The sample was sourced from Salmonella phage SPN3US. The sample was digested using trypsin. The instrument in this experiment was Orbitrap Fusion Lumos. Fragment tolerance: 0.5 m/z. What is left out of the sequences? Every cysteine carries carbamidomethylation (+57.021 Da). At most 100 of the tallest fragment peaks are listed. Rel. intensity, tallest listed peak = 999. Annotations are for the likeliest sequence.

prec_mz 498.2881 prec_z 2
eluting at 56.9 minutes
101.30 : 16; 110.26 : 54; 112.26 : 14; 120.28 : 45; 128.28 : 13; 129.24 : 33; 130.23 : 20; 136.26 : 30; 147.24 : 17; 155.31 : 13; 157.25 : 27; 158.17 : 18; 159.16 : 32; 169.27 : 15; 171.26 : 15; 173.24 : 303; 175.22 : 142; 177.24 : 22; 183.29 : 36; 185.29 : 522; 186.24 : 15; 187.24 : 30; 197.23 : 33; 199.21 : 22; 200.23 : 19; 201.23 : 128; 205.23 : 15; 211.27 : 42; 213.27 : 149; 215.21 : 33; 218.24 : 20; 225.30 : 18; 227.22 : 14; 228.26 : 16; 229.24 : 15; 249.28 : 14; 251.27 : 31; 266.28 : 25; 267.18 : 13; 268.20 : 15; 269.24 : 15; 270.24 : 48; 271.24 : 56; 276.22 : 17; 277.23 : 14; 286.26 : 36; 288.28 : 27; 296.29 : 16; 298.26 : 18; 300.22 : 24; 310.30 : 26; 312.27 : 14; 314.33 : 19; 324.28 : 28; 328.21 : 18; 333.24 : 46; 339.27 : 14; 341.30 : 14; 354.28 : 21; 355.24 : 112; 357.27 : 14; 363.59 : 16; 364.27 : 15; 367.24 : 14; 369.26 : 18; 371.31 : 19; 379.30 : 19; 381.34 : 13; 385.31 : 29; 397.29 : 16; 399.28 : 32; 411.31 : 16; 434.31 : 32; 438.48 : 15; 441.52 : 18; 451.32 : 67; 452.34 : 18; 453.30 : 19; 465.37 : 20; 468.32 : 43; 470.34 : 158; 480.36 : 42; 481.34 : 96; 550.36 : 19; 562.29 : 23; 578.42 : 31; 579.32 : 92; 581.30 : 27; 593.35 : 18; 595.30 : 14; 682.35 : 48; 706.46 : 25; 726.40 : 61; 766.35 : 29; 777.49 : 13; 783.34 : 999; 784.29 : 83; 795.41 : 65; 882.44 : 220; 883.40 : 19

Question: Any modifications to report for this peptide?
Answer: Negative.

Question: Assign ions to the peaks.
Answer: 175.22 y1; 185.29 a2; 213.27 b2; 271.24 y2-NH3; 288.28 y2; 399.28 b4-H2O; 434.31 y3-NH3; 451.32 y3; 452.34 y3 isotope; 562.29 y4-NH3; 579.32 y4; 726.40 y5; 766.35 y6-NH3; 783.34 y6; 784.29 y6 isotope; 882.44 y7; 883.40 y7 isotope

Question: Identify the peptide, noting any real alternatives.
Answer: IVGFQYLR - 99%

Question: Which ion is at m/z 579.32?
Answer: The peak at m/z 579.32 is assigned to y4, which represents the last 4 residues (QYLR), charge 1+.